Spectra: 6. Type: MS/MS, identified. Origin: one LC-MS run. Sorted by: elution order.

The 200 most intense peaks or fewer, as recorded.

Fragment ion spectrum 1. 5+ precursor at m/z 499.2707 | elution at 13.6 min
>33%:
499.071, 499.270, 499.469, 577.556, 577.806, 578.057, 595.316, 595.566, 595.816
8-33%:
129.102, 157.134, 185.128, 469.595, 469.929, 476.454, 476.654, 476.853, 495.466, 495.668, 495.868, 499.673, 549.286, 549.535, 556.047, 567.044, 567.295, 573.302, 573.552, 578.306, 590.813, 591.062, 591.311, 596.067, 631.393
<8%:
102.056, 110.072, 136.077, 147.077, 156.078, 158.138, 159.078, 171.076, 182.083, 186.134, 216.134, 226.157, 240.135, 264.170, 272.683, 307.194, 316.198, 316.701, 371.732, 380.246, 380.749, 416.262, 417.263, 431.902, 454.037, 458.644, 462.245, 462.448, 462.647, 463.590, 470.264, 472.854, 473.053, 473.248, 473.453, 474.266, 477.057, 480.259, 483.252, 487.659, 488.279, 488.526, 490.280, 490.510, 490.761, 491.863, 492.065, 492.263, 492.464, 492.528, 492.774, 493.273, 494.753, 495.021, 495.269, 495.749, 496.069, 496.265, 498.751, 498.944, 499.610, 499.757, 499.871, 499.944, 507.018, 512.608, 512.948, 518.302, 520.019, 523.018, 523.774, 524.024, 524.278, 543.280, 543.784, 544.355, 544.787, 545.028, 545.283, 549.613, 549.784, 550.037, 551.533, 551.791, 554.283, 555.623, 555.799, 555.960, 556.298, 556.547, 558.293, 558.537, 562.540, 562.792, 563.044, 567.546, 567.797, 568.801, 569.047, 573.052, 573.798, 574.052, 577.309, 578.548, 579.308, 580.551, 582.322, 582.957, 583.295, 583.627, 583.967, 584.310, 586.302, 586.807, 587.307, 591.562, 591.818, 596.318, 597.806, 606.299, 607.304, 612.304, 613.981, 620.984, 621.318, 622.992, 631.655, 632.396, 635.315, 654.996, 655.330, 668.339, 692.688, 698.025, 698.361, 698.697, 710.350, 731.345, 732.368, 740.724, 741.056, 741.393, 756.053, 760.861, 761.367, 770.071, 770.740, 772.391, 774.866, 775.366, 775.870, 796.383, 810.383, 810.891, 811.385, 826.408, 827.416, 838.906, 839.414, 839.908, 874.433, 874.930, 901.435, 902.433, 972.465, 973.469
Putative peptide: LASKARAEEESRSTSEKSKQRL picked at isotope +1
Conf.: almost certain, 98%
Alternatives: -
Chemical formula: C101H179N35O38; Theoretical neutral mass: 2490.3150 Da; Share of listed intensity explained: 31%; Organism: Homo sapiens
Explained peaks:
  416.26 y3
  544.36 y4
  272.68 y4^2
  631.39 y5
  316.20 y5^2
  380.25 y6^2
  488.28 y8^2
  582.32 y10^2
  469.60 y12^3
  512.61 y13^3
  555.62 y14^3
  698.03 y18^3
  740.72 y19^3
  462.25 y20^5
  476.45 y21^5
  185.13 b2
  543.28 b10^2
  586.81 b11^2
  620.98 b17^3
  692.69 b19^3
  264.17 y4-NH3^2
  307.19 y5-H2O^2
  371.73 y6-NH3^2
  157.13 a2
  495.47 prec-H2O^5
  495.67 prec-NH3^5
  499.07 prec^5
  102.06 Imm-E
  158.14 a2 M+1
  186.13 b2 M+1
  316.70 y5^2 M+1
  380.75 y6^2 M+1
  417.26 y3 M+1
  462.45 y20^5 M+1
  462.65 y20^5 M+2
  469.93 y12^3 M+1
  470.26 y12^3 M+2
  476.65 y21^5 M+1
  476.85 y21^5 M+2
  477.06 y21^5 M+3
  495.87 prec-NH3^5 M+1
  496.07 prec-NH3^5 M+2
  496.27 prec-NH3^5 M+3
  499.27 prec^5 M+1
  499.47 prec^5 M+2
  499.67 prec^5 M+3
  543.78 b10^2 M+1
  555.96 y14^3 M+1
  587.31 b11^2 M+1
  621.32 b17^3 M+1
  632.40 y5 M+1
  698.36 y18^3 M+1
  698.70 y18^3 M+2
  741.06 y19^3 M+1
  741.39 y19^3 M+2

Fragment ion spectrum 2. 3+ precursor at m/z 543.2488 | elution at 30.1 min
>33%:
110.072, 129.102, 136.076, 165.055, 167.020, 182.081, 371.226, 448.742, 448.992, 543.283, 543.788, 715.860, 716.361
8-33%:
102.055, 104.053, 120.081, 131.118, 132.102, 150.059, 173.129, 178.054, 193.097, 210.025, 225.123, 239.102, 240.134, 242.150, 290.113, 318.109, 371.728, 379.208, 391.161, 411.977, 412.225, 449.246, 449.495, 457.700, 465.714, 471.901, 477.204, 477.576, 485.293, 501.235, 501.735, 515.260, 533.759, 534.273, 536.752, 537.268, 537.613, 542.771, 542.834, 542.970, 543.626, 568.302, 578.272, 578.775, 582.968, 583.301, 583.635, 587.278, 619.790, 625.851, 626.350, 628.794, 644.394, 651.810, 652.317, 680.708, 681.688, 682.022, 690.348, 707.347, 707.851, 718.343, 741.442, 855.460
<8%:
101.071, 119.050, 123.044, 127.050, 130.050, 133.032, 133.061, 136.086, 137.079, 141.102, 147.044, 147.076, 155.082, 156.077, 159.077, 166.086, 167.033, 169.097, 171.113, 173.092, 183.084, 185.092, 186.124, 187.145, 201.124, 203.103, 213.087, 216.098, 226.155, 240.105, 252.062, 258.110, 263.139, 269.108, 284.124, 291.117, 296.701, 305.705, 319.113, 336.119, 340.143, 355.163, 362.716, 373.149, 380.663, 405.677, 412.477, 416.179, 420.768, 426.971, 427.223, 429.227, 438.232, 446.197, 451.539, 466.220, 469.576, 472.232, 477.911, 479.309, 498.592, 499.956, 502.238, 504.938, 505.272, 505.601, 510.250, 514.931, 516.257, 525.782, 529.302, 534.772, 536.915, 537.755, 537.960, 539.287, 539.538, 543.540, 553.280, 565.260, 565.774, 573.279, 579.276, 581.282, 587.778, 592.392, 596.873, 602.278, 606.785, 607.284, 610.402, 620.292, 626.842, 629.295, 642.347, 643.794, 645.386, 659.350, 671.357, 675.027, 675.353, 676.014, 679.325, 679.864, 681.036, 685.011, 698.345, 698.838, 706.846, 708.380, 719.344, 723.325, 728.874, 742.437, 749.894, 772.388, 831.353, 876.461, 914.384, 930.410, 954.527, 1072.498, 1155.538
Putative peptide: LQHMAHPDAATTNGY picked at isotope +1
Conf.: highly likely, 95%
Alternatives: -
Chemical formula: C69H103N21O23S; Theoretical neutral mass: 1625.7256 Da; Share of listed intensity explained: 23%; Organism: Homo sapiens
Explained peaks:
  182.08 y1
  239.10 y2
  242.15 b2
  379.21 b3
  510.25 b4
  581.28 b5
  718.34 b6
  465.71 b8^2
  501.24 b9^2
  1072.50 b10
  536.75 b10^2
  587.28 b11^2
  723.33 b14^2
  336.12 y3-NH3
  225.12 b2-NH3
  1155.54 b11-H2O
  578.27 b11-H2O^2
  628.79 b12-H2O^2
  690.35 a6
  536.92 prec-H2O^3
  258.11 int. DAA
  284.12 int. PDA
  340.14 int. HMA
  355.16 int. PDAA
  477.20 int. HMAH
  101.07 Imm-Q
  104.05 Imm-M
  110.07 Imm-H
  136.08 Imm-Y
  137.08 Imm-Y M+1
  183.08 y1 M+1
  240.11 y2 M+1
  466.22 b8^2 M+1
  501.74 b9^2 M+1
  502.24 b9^2 M+2
  578.78 b11-H2O^2 M+1
  579.28 b11-H2O^2 M+2
  587.78 b11^2 M+1
  629.30 b12-H2O^2 M+1
  719.34 b6 M+1

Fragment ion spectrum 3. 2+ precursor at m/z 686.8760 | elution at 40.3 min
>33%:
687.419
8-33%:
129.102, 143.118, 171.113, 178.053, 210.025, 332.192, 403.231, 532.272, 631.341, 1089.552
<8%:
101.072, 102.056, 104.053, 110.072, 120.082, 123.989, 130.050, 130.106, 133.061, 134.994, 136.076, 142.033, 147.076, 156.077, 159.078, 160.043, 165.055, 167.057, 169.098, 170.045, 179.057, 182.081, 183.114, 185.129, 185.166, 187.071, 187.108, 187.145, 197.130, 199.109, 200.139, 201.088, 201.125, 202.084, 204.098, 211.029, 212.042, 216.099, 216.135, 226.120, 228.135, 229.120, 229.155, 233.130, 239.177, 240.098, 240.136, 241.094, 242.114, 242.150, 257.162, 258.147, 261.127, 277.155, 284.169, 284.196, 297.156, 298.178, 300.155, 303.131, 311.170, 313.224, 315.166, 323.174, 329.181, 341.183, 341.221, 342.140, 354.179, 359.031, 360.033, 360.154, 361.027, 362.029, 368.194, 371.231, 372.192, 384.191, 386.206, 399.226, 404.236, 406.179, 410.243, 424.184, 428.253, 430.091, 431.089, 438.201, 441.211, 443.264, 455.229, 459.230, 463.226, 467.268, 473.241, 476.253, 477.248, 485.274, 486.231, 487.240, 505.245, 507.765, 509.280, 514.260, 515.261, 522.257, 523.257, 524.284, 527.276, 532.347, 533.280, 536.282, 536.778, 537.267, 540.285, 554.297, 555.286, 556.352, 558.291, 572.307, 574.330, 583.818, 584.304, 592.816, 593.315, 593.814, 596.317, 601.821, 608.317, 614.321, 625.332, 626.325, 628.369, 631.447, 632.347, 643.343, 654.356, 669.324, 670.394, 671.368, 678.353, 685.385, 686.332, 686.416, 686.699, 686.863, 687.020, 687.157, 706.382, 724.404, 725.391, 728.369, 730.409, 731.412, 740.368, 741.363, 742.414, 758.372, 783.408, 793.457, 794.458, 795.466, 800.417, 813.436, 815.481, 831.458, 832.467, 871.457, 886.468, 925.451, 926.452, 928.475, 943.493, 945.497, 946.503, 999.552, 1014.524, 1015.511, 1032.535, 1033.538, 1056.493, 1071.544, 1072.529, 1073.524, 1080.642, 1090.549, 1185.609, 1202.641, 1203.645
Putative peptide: AVIGSNTVVEAKGQ
Conf.: almost certain, 99%
Alternatives: -
Chemical formula: C58H101N17O21; Theoretical neutral mass: 1371.7358 Da; Precursor error: +1.2 ppm; Share of listed intensity explained: 41%; Organism: Homo sapiens
Explained peaks:
  147.08 y1
  204.10 y2
  332.19 y3
  403.23 y4
  532.27 y5
  631.34 y6
  730.41 y7
  831.46 y8
  945.50 y9
  1032.54 y10
  1089.55 y11
  1202.64 y12
  601.82 y12^2
  171.11 b2
  284.20 b3
  341.22 b4
  428.25 b5
  643.34 b7
  742.41 b8
  130.05 y1-NH3
  187.07 y2-NH3
  315.17 y3-NH3
  386.21 y4-NH3
  514.26 y5-H2O
  614.32 y6-NH3
  928.48 y9-NH3
  1014.52 y10-H2O
  1015.51 y10-NH3
  507.77 y10-H2O^2
  1071.54 y11-H2O
  1072.53 y11-NH3
  536.28 y11-H2O^2
  1185.61 y12-NH3
  592.82 y12-H2O^2
  593.32 y12-NH3^2
  410.24 b5-H2O
  524.28 b6-H2O
  625.33 b7-H2O
  724.40 b8-H2O
  725.39 b8-NH3
  143.12 a2
  313.22 a4
  183.11 int. TV-H2O
  200.14 int. AK
  201.09 int. EA
  201.13 int. TV
  202.08 int. SN
  216.10 int. NT
  229.12 int. VE
  240.14 int. IGS-H2O
  257.16 int. AKG
  258.15 int. IGS
  300.16 int. VEA
  303.13 int. SNT
  311.17 int. EAK-H2O
  329.18 int. EAK
  360.15 int. GSNT
  399.23 int. VVEA
  101.07 Imm-Q
  102.06 Imm-E
  404.24 y4 M+1
  515.26 y5-H2O M+1
  533.28 y5 M+1
  593.81 y12-NH3^2 M+1
  632.35 y6 M+1
  731.41 y7 M+1
  832.47 y8 M+1
  946.50 y9 M+1
  1033.54 y10 M+1
  1073.52 y11-NH3 M+1
  1090.55 y11 M+1
  1203.65 y12 M+1

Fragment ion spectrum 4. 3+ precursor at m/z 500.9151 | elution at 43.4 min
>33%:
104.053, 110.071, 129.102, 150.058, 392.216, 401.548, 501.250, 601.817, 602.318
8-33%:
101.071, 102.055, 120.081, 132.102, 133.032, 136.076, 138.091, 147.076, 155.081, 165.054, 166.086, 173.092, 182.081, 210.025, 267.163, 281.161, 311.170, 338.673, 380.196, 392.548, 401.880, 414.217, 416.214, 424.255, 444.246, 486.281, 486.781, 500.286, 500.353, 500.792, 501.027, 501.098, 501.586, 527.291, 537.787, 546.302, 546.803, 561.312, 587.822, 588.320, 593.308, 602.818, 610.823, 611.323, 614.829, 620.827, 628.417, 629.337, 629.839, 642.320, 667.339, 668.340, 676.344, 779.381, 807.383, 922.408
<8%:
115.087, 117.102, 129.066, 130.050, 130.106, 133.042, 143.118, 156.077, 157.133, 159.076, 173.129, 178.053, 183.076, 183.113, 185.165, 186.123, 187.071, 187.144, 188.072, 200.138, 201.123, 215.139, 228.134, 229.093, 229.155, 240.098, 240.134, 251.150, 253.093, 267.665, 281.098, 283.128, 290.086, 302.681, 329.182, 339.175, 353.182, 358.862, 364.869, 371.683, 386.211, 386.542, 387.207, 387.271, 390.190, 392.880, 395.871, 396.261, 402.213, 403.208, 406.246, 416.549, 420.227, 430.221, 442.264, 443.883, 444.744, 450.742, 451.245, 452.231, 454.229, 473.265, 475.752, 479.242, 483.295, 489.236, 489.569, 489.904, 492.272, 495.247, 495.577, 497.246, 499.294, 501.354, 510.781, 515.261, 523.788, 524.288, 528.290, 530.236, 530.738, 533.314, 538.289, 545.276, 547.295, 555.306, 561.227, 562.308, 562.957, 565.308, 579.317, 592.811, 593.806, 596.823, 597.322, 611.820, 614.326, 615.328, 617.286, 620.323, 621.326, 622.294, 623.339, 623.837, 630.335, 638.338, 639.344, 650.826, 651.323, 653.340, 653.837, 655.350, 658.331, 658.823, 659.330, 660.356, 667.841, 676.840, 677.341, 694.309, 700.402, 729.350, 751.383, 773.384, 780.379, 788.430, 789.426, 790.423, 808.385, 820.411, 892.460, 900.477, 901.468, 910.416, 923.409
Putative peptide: EAKIHDLREQMM
Conf.: almost certain, 99%
Alternatives: -
Chemical formula: C62H105N19O20S2; Theoretical neutral mass: 1499.7225 Da; Precursor error: +0.7 ppm; Share of listed intensity explained: 35%
Explained peaks:
  150.06 y1
  281.10 y2
  694.31 y5
  807.38 y6
  922.41 y7
  530.24 y8^2
  650.83 y10^2
  329.18 b3
  442.26 b4
  579.32 b5
  610.82 b10^2
  676.34 b11^2
  642.32 y10-NH3^2
  183.08 b2-H2O
  311.17 b3-H2O
  424.26 b4-H2O
  561.31 b5-H2O
  562.31 b5-NH3
  281.16 b5-H2O^2
  338.67 b6-H2O^2
  790.42 b7-NH3
  473.27 b8-H2O^2
  537.79 b9-H2O^2
  601.82 b10-H2O^2
  667.34 b11-H2O^2
  102.06 a1
  173.09 a2
  495.25 prec-NH3^3
  527.29 int. LREQ
  101.07 Imm-Q
  104.05 Imm-M
  110.07 Imm-H
  339.18 b6-H2O^2 M+1
  495.58 prec-NH3^3 M+1
  528.29 int. LREQ M+1
  530.74 y8^2 M+1
  538.29 b9-H2O^2 M+1
  602.32 b10-H2O^2 M+1
  602.82 b10-H2O^2 M+2
  611.32 b10^2 M+1
  611.82 b10^2 M+2
  651.32 y10^2 M+1
  667.84 b11-H2O^2 M+1
  668.34 b11-H2O^2 M+2
  676.84 b11^2 M+1
  808.39 y6 M+1
  923.41 y7 M+1

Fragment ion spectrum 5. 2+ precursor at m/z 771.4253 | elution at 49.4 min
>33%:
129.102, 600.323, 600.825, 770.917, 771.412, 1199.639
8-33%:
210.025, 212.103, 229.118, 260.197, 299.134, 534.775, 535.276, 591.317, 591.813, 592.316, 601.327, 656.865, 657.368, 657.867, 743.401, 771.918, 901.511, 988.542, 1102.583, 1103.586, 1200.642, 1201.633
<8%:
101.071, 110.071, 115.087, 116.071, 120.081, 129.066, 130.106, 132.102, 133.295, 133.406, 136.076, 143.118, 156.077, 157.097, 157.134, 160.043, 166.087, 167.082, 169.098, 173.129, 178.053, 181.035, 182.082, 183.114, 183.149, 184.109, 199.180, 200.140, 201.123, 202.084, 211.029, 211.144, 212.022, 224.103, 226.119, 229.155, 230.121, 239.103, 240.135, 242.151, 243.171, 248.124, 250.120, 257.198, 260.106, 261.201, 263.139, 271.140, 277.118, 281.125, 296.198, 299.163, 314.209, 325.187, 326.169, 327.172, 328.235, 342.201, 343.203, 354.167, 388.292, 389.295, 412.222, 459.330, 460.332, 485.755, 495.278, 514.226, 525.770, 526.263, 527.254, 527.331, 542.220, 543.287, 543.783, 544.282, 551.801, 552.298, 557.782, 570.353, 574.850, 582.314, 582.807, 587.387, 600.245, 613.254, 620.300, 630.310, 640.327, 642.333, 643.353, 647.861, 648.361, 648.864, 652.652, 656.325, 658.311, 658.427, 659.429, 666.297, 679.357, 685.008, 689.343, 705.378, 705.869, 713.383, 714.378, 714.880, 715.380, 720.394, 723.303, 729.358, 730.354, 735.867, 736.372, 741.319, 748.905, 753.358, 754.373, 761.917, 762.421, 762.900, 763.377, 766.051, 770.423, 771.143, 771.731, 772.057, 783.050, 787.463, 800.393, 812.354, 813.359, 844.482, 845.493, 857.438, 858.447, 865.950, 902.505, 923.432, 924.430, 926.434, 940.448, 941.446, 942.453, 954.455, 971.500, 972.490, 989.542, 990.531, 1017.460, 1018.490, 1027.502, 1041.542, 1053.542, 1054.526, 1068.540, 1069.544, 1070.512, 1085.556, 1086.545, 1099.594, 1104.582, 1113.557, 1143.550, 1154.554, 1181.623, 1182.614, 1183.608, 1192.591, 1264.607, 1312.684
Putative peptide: LDLPNSGGEAQAKKL picked at isotope +1
Conf.: highly likely, 90%
Alternatives: -
Chemical formula: C66H113N19O23; Theoretical neutral mass: 1539.8257 Da; Share of listed intensity explained: 69%; Organism: Homo sapiens
Explained peaks:
  132.10 y1
  260.20 y2
  388.29 y3
  459.33 y4
  587.39 y5
  658.43 y6
  787.46 y7
  844.48 y8
  901.51 y9
  988.54 y10
  1102.58 y11
  551.80 y11^2
  1199.64 y12
  600.32 y12^2
  656.87 y13^2
  714.38 y14^2
  229.12 b2
  342.20 b3
  640.33 b6
  754.37 b8
  954.46 b10
  705.38 b14^2
  243.17 y2-NH3
  1085.56 y11-NH3
  543.29 y11-NH3^2
  1181.62 y12-H2O
  1182.61 y12-NH3
  591.32 y12-H2O^2
  591.81 y12-NH3^2
  647.86 y13-H2O^2
  705.87 y14-NH3^2
  1264.61 b13-NH3
  201.12 a2
  314.21 a3
  761.92 prec-H2O^2
  770.92 prec^2
  183.15 int. LP-CO
  184.11 int. PN-CO
  200.14 int. AK
  202.08 int. NS
  211.14 int. LP
  212.10 int. PN
  257.20 int. KK
  271.14 int. AQA
  281.13 int. PNS-H2O
  299.13 int. PNS
  325.19 int. LPN
  326.17 int. DLP
  328.24 int. AKK
  412.22 int. LPNS
  542.22 int. PNSGGE
  101.07 Imm-Q
  230.12 b2 M+1
  261.20 y2 M+1
  343.20 b3 M+1
  389.30 y3 M+1
  460.33 y4 M+1
  552.30 y11^2 M+1
  592.32 y12-NH3^2 M+1
  600.83 y12^2 M+1
  601.33 y12^2 M+2
  648.36 y13-H2O^2 M+1
  648.86 y13-H2O^2 M+2
  657.37 y13^2 M+1
  657.87 y13^2 M+2
  659.43 y6 M+1
  714.88 y14^2 M+1
  715.38 y14^2 M+2
  762.42 prec-H2O^2 M+1
  771.41 prec^2 M+1
  771.92 prec^2 M+2
  989.54 y10 M+1
  1103.59 y11 M+1
  1104.58 y11 M+2
  1183.61 y12-NH3 M+1
  1200.64 y12 M+1

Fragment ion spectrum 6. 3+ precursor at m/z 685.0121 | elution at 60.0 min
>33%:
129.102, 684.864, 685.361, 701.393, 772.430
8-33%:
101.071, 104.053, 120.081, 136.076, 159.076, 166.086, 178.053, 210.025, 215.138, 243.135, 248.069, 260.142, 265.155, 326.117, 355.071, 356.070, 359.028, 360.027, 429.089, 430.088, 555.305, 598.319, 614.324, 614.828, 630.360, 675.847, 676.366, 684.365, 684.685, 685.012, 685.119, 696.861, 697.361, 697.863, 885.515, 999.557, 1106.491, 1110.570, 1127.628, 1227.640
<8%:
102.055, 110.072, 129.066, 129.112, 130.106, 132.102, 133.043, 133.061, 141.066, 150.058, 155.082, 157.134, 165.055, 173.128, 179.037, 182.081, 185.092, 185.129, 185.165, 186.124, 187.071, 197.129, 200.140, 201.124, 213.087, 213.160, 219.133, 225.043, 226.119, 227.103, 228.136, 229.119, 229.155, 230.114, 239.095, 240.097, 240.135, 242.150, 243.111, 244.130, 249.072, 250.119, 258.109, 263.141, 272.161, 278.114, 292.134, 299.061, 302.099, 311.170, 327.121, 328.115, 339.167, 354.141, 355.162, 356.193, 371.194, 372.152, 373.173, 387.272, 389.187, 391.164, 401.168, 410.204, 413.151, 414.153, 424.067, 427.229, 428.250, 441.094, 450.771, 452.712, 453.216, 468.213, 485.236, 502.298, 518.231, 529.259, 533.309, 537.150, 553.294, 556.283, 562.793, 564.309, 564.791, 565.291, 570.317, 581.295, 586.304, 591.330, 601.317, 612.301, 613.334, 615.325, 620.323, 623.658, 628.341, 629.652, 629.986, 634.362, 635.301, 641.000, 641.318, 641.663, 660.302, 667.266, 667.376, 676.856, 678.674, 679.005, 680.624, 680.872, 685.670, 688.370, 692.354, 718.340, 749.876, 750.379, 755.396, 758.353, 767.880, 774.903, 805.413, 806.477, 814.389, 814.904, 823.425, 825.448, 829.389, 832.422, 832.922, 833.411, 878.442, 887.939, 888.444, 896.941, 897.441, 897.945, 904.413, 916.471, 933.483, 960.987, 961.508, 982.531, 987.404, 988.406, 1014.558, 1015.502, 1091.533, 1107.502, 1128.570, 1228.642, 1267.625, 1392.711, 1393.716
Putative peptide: MKEDGVPDDMKGKDKIVF picked at isotope +1
Conf.: highly likely, 85%
Alternatives: -
Chemical formula: C89H146N22O29S2; Theoretical neutral mass: 2051.0067 Da; Share of listed intensity explained: 13%; Organism: Homo sapiens
Explained peaks:
  166.09 y1
  265.16 y2
  806.48 y7
  533.31 y9^2
  1392.71 y12
  696.86 y12^2
  774.90 y14^2
  832.42 y15^2
  896.94 y16^2
  960.99 y17^2
  260.14 b2
  389.19 b3
  660.30 b6
  987.40 b9
  823.43 y15-H2O^2
  887.94 y16-H2O^2
  829.39 b15-NH3^2
  678.67 prec-H2O^3
  102.06 Imm-E
  104.05 Imm-M
  120.08 Imm-F
  679.01 prec-H2O^3 M+1
  697.36 y12^2 M+1
  697.86 y12^2 M+2
  832.92 y15^2 M+1
  888.44 y16-H2O^2 M+1
  897.44 y16^2 M+1
  897.95 y16^2 M+2
  988.41 b9 M+1
  1393.72 y12 M+1

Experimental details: Sample origin: Homo sapiens. Sample details: material: prefrontal cortex, sarkosyl-insoluble filament extract; clinical group: FTLD-TDP type C; extract: sarkosyl-insoluble, chymotrypsin digest; fraction: 2. Enzymatic digestion was performed using chymotrypsin. Fragment spectra were generated by HCD and measured on Q Exactive Plus.